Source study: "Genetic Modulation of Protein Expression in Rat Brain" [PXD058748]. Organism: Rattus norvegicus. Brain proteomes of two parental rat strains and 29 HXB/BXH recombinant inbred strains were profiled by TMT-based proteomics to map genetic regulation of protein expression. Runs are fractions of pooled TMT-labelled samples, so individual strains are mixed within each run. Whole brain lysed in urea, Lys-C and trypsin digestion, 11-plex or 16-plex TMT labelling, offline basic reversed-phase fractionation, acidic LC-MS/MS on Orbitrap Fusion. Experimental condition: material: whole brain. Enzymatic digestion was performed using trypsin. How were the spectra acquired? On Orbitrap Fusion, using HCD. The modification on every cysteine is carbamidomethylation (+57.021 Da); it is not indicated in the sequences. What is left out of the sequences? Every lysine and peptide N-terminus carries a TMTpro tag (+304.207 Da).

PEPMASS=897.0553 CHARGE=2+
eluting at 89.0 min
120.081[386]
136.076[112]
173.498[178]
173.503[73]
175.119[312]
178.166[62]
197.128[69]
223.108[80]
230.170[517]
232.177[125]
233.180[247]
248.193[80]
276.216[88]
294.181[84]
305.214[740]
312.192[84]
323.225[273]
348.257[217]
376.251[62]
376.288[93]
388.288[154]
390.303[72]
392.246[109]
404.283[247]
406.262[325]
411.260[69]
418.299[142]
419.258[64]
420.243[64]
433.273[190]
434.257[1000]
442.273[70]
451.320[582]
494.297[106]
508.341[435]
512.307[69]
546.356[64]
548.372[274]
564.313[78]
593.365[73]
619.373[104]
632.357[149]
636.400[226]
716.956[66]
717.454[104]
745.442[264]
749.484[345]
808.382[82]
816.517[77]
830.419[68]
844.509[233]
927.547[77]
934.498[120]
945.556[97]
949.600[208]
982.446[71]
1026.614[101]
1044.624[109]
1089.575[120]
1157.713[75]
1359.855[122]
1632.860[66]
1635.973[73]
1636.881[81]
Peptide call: EPTLVTVLQGK
Confidence: high
Formula: C69[13C]14H143N15[15N]4O23 | Calculated monoisotopic mass: 1792.0955 Da | Mass error: +0.3 ppm | Explained intensity: 50% | Backbone bonds with an ion: 9 of 10 | Organism: Rattus norvegicus | Measured neutral mass: 1792.096 Da | Order not fixed by the main ion series: P2-T3
Fragment assignments: int(PTL-H2O) = 294.181; intact tag = 305.214; int(PTL) = 312.192; a_1 = 406.262; int(PTLV) = 411.260; b_1 = 434.257; y_1 = 451.320; y_2 = 508.341; int(PTLVT) = 512.307; y_3-NH3 = 619.373; b_3 = 632.357; y_3 = 636.400; b_4 = 745.442; y_4 = 749.484; a_5 = 816.517; b_5 = 844.509; b_6-H2O = 927.547; b_6 = 945.556; y_6 = 949.600; b_7-H2O = 1026.614; b_7 = 1044.624; b_8 = 1157.713; y_10 = 1359.855